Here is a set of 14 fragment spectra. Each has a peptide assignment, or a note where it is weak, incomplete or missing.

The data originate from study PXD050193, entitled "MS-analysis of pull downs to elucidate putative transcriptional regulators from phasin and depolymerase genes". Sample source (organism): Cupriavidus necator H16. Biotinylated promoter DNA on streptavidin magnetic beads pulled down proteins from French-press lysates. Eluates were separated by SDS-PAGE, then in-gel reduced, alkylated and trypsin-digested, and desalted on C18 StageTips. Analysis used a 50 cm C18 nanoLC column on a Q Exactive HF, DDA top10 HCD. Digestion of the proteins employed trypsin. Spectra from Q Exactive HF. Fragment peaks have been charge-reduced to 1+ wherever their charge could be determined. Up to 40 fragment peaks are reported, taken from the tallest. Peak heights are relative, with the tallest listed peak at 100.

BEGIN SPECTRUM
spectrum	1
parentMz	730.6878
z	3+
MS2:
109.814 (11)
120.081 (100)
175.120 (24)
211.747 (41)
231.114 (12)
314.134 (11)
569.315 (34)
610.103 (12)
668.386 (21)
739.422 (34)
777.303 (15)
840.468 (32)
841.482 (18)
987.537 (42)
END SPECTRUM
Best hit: ASN[Deamidated]GM[Oxidation]ALDPDTIFTAVSGLHR
Reliability: 0.90
Alternatives: none in contention
PTMs: deamidation on N3 and oxidation on M5 | Molecular formula: C93H148N26O33S | Bond coverage: 7 of 20 | Organism: Cupriavidus necator
Annotation: y1 (175.120), y5 (569.315), y6 (668.386), y7 (739.422), y8 (840.468), y9 (987.537), b8 (777.303), internal PDT (314.134), imm. F (120.081)

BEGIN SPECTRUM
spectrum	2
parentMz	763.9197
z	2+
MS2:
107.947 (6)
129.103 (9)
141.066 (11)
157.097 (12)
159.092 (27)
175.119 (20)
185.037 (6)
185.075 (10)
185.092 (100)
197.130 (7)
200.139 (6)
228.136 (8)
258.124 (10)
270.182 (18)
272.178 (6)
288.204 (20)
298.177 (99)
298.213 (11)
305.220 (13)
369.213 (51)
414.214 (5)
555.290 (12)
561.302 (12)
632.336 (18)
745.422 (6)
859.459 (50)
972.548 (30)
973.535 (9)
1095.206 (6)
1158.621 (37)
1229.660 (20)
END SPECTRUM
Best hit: [Delta:H(2)C(2)]-TGLAWLNLASGELR
Reliability: 0.90
Alternatives: none in contention
PTMs: an acetaldehyde adduct on the N-terminus | Bond coverage: 10 of 13 | Organism: Cupriavidus necator
Annotation: y1 (175.119), y2 (288.204), y5 (561.302), y6 (632.336), y7 (745.422), y8 (859.459), y9 (972.548), y10 (1158.621), y11 (1229.660), b2 (185.092), b3 (298.177), b4 (369.213), b5 (555.290), a2 (157.097), a3 (270.182), internal LN-CO (200.139), internal LN (228.136), internal AW (258.124), internal WLN (414.214), imm. W (159.092)

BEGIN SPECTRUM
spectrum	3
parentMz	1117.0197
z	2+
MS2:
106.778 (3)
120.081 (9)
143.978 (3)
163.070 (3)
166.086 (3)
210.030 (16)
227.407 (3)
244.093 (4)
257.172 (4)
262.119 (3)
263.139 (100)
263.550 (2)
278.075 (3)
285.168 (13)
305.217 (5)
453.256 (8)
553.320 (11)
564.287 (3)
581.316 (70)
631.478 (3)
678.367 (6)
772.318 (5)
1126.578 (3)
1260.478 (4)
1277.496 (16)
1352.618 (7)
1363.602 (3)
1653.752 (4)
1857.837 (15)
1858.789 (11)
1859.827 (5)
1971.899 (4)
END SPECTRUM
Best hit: RQPAQPPSNGFGDFNEDIPF
Reliability: 0.90
Alternatives: none in contention
PTMs: none | Molecular formula: C100H141N27O32 | Bond coverage: 7 of 19 | Organism: Cupriavidus necator
Annotation: y1 (166.086), y2 (263.139), b2 (285.168), b4 (453.256), b5 (581.316), b6 (678.367), b13 (1352.618), b5-NH3 (564.287), a2 (257.172), a5 (553.320), internal NE (244.093), internal FN (262.119), imm. F (120.081)

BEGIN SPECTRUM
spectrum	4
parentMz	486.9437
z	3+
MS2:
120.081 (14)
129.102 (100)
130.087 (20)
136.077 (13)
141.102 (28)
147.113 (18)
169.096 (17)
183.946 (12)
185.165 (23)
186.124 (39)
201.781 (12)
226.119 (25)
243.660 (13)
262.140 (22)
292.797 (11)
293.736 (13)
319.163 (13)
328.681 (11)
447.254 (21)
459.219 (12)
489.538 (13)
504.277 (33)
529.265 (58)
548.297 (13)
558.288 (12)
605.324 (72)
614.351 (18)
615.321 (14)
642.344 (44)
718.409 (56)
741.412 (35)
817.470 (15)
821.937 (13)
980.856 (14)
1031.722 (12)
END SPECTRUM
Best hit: KGDEVIVLTGK[Carbamidomethyl]DK
Reliability: 0.60
Alternatives: KGDEVIVLTGKD[Carbamidomethyl]K [0.15]; another sequence or form [0.25]
Annotation for the leading candidate: y1 (147.113), y2 (262.140), y3 (447.254), y4 (504.277), y5 (605.324), y6 (718.409), y7 (817.470), b2 (186.124), b5 (529.265), b6 (642.344), b7 (741.412), y1-H2O (129.102), y1-NH3 (130.087), b2-NH3 (169.096), a6 (614.351), internal TGK[Carbamidomethyl]D (459.219)

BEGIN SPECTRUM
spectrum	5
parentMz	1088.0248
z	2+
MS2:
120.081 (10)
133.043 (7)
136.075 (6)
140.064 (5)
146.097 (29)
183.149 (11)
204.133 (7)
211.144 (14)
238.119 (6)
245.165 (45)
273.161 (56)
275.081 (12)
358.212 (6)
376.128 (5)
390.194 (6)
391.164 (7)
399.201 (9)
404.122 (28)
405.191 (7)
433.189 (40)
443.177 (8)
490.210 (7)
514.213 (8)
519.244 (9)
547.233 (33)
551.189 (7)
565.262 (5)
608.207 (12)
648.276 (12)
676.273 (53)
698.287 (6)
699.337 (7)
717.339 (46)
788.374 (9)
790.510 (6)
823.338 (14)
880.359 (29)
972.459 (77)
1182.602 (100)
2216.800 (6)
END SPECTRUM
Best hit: [Delta:H(2)C(2)]-VFC[Carbamidomethyl]GGEFGIPLPSAPTEDAGK
Reliability: 0.90
Alternatives: none in contention
PTMs: an acetaldehyde adduct on the N-terminus and carbamidomethylation on C3 | Bond coverage: 14 of 20 | Organism: Cupriavidus necator
Annotation: y2 (204.133), y4 (390.194), y5 (519.244), y7 (717.339), y8 (788.374), y10 (972.459), y12 (1182.602), b2 (273.161), b3 (433.189), b4 (490.210), b5 (547.233), b6 (676.273), b7 (823.338), b8 (880.359), y7-H2O (699.337), a2 (245.165), a3 (405.191), a6 (648.276), internal IP-CO (183.149), internal IP (211.144), internal C[Carbamidomethyl]GG (275.081), internal C[Carbamidomethyl]GGE (404.122), internal PTED (443.177), internal PTEDA (514.213), imm. F (120.081), imm. C(cam) (133.043)

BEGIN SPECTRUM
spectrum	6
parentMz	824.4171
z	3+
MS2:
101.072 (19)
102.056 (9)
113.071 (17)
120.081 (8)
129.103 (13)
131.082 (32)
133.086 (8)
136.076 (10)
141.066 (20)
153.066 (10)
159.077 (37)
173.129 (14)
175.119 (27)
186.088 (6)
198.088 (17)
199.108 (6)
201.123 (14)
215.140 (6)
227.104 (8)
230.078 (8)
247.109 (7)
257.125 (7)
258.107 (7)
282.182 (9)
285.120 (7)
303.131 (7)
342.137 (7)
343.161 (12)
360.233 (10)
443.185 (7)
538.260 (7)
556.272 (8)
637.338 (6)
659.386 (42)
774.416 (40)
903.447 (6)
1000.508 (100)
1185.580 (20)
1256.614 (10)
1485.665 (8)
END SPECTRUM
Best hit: GTGSGTLVTVLNDAGQPEN[Deamidated]GEIGKR
Reliability: 0.90
Alternatives: none in contention
PTMs: deamidation on N19 | Molecular formula: C102H171N31O40 | Bond coverage: 11 of 24 | Organism: Cupriavidus necator
Annotation: y1 (175.119), y3 (360.233), y6 (659.386), y7 (774.416), y8 (903.447), y9 (1000.508), y11 (1185.580), y12 (1256.614), y14 (1485.665), b2 (159.077), b4 (303.131), b2-H2O (141.066), b3-H2O (198.088), b4-H2O (285.120), b5-H2O (342.137), b6-H2O (443.185), b7-H2O (556.272), a2 (131.082), internal VT-CO (173.129), internal GQ (186.088), internal PE-CO (199.108), internal VT (201.123), internal TL (215.140), internal PE (227.104), internal ND (230.078), internal AGQ (257.125), internal LND (343.161), imm. Q (101.072), imm. E (102.056)

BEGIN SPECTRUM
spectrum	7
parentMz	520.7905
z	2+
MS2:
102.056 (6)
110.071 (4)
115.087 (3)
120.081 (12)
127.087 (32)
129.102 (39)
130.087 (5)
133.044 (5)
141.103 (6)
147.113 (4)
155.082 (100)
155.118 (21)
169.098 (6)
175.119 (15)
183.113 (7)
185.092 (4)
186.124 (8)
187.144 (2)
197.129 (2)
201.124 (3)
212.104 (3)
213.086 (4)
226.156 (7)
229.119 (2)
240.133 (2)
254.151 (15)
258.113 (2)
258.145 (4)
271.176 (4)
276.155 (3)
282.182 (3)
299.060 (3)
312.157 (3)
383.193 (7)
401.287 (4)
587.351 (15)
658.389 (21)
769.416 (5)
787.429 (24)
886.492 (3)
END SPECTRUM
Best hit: [Delta:H(2)C(2)]-AGVEAGEIIR
Reliability: 0.90
Alternatives: none in contention
PTMs: an acetaldehyde adduct on the N-terminus | Bond coverage: 6 of 9 | Organism: Cupriavidus necator
Annotation: y1 (175.119), y3 (401.287), y5 (587.351), y6 (658.389), y7 (787.429), y8 (886.492), b2 (155.082), b3 (254.151), b4 (383.193), y2-NH3 (271.176), y7-H2O (769.416), a2 (127.087), a3 (226.156), internal VE-CO (201.124), internal VE (229.119), imm. E (102.056)

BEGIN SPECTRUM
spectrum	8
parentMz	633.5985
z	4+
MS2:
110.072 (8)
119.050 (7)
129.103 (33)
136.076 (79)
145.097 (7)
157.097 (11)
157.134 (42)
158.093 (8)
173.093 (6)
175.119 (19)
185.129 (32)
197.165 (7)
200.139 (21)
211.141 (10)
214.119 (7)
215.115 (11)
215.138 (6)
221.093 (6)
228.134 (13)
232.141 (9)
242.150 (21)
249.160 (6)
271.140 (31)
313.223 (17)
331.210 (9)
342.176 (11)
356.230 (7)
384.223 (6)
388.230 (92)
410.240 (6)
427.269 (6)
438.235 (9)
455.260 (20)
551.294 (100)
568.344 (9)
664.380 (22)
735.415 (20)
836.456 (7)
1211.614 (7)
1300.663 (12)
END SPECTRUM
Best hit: IAGVNIPN[Deamidated]HKHTEIGLTAIYGVGR
Reliability: 0.90
Alternatives: none in contention
PTMs: deamidation on N8 | Molecular formula: C113H183N33O33 | Bond coverage: 12 of 23 | Organism: Cupriavidus necator
Annotation: y1 (175.119), y2 (232.141), y3 (331.210), y4 (388.230), y5 (551.294), y6 (664.380), y7 (735.415), y8 (836.456), b2 (185.129), b3 (242.150), b5 (455.260), b6 (568.344), y1-NH3 (158.093), y2-NH3 (215.115), b5-NH3 (438.235), a2 (157.134), a5 (427.269), internal GV-CO (129.103), internal TA-CO (145.097), internal GV (157.097), internal TA (173.093), internal NI-CO (200.139), internal VN (214.119), internal LT (215.138), internal YG (221.093), internal NI (228.134), internal GVN (271.140), internal AGVN (342.176), internal GVNI (384.223), imm. H (110.072), imm. Y (136.076)

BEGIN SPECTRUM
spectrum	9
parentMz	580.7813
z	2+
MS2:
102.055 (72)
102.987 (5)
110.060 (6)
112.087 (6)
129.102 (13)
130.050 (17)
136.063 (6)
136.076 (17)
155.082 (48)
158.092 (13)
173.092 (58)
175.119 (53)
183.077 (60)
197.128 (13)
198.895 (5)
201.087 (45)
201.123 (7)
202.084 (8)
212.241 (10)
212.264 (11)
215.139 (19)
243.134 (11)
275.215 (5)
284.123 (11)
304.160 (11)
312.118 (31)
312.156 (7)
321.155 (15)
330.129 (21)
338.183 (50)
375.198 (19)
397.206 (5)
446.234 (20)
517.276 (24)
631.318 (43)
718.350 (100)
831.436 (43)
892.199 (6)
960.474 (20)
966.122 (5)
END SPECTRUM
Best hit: EAELSNAAAER
Reliability: 0.99
Alternatives: none in contention
PTMs: none | Molecular formula: C46H77N15O20 | Bond coverage: 9 of 10 | Organism: Cupriavidus necator
Annotation: y1 (175.119), y2 (304.160), y3 (375.198), y4 (446.234), y5 (517.276), y6 (631.318), y7 (718.350), y8 (831.436), y9 (960.474), b2 (201.087), b3 (330.129), y1-NH3 (158.092), b2-H2O (183.077), b3-H2O (312.118), a1 (102.055), a2 (173.092), internal LS (201.123), internal SN (202.084), internal EL-CO (215.139), internal EL (243.134), imm. R-NH3 (112.087)

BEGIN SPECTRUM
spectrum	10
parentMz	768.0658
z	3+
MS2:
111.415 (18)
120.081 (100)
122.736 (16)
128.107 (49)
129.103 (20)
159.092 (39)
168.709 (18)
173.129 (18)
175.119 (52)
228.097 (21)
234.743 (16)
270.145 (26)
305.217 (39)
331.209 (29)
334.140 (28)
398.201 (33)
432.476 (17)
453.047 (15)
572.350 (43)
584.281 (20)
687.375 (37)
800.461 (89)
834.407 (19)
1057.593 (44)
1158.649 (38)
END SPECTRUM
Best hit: [Acetyl]-LNQWQFADVTGSLIDQLGVR
Reliability: 0.85
Alternatives: another sequence or form [0.15]
PTMs: acetylation on the N-terminus | Molecular formula: C103H160N28O32 | Bond coverage: 10 of 19 | Organism: Cupriavidus necator
Annotation: y1 (175.119), y3 (331.209), y5 (572.350), y6 (687.375), y7 (800.461), y10 (1057.593), y11 (1158.649), b2 (270.145), b3 (398.201), b4 (584.281), a1 (128.107), internal FAD (334.140), imm. F (120.081), imm. W (159.092)

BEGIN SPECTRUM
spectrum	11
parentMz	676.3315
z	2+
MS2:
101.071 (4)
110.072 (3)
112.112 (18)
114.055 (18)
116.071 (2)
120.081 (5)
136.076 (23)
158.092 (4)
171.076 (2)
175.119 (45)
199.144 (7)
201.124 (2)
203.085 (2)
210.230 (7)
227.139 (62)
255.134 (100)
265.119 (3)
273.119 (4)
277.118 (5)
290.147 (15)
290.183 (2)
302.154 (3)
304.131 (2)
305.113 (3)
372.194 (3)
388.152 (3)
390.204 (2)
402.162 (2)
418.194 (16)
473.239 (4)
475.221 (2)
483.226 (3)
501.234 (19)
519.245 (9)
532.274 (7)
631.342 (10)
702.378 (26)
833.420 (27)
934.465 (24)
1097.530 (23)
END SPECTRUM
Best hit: [Delta:H(2)C(2)]-LDYTMAVIEDR
Reliability: 0.85
Alternatives: another sequence or form [0.15]
PTMs: an acetaldehyde adduct on the N-terminus | Bond coverage: 8 of 10 | Organism: Cupriavidus necator
Annotation: y1 (175.119), y2 (290.147), y4 (532.274), y5 (631.342), y6 (702.378), y7 (833.420), y8 (934.465), y9 (1097.530), b2 (255.134), b3 (418.194), b4 (519.245), y1-NH3 (158.092), y2-NH3 (273.119), y3-NH3 (402.162), b4-H2O (501.234), a1 (112.112), a2 (227.139), a3 (390.204), internal MA (203.085), internal YT (265.119), internal MAV (302.154), internal TMA (304.131), imm. Y (136.076)

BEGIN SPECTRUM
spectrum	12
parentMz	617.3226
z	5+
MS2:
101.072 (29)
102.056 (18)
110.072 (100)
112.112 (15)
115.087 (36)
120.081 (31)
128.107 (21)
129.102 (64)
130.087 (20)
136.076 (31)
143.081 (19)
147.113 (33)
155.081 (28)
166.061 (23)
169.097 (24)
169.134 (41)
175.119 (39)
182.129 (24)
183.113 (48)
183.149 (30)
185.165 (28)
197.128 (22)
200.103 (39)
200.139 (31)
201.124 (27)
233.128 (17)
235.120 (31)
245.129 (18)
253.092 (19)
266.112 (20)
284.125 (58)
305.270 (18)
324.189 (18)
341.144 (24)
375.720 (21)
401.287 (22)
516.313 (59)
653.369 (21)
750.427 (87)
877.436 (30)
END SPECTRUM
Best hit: QVLVHDGQVVNKGEM[Oxidation]IVEGPADPHDILR isolated at M+1
Reliability: 0.60
Alternatives: another sequence or form [0.40]
Annotation: y1 (175.119), y3 (401.287), y4 (516.313), y5 (653.369), y6 (750.427), y6^2 (375.720), b8 (877.436), b3-NH3 (324.189), a1 (101.072), a2 (200.139), internal EGP-H2O (266.112), internal EGP (284.125), internal GPAD (341.144), imm. E (102.056), imm. H (110.072)

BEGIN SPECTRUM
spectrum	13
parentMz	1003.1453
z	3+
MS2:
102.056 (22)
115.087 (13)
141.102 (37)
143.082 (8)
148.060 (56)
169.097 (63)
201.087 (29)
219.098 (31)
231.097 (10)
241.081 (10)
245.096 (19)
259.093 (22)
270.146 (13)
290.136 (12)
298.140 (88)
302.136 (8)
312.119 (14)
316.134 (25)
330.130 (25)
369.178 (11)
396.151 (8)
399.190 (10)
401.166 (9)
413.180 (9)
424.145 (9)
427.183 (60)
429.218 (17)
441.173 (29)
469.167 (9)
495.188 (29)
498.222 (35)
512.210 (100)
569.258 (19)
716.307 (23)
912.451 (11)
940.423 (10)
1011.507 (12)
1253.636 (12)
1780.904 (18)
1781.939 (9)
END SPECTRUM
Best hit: [Delta:H(2)C(2)]-QGDNAPM[Oxidation]ALVELVDRPEITEAPAEEAAE
Reliability: 0.40
Alternatives: another sequence or form [0.60]
Annotation: y1 (148.060), y2 (219.098), y3 (290.136), y7 (716.307), b4 (441.173), b5 (512.210), b9 (940.423), y2-H2O (201.087), y4-H2O (401.166), b4-NH3 (424.145), b5-NH3 (495.188), a4 (413.180), internal EAP (298.140), internal TEA (302.136), internal AEE-H2O (312.119), internal APM[Oxidation] (316.134), internal AEE (330.130), internal EAPA (369.178), internal TEAP (399.190), internal PAEE (427.183), internal PM[Oxidation]AL (429.218), internal PAEEA (498.222), internal PAEEAA (569.258), imm. E (102.056)

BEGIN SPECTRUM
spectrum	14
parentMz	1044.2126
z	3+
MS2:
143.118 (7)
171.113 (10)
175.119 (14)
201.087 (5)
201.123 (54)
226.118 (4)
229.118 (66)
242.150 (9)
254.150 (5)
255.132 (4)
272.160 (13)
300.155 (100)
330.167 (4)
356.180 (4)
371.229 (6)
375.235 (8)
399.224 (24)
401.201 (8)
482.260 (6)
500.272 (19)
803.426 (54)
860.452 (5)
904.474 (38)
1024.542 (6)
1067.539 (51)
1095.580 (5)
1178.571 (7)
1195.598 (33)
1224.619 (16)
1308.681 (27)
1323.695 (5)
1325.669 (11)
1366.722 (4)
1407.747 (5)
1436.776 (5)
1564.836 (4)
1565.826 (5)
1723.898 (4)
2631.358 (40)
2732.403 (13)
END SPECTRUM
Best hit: LSALIC[Carbamidomethyl]GLRFRYDQ[Deamidated]IEPPMTPLSPQAR
Reliability: 0.45
Alternatives: LSALIC[Carbamidomethyl]GLRFRYDQIEPPMTPLSPQAR isolated at M+1 [0.05]; LSALIC[Carbamidomethyl]GLRFRYDQIEPPMTPLSPQ[Deamidated]AR [0.05]; another sequence or form [0.45]
Annotation for the leading candidate: y1 (175.119), y13 (1436.776), b2 (201.123), b3 (272.160), b13 (1565.826), b15^2 (904.474), b3-H2O (254.150)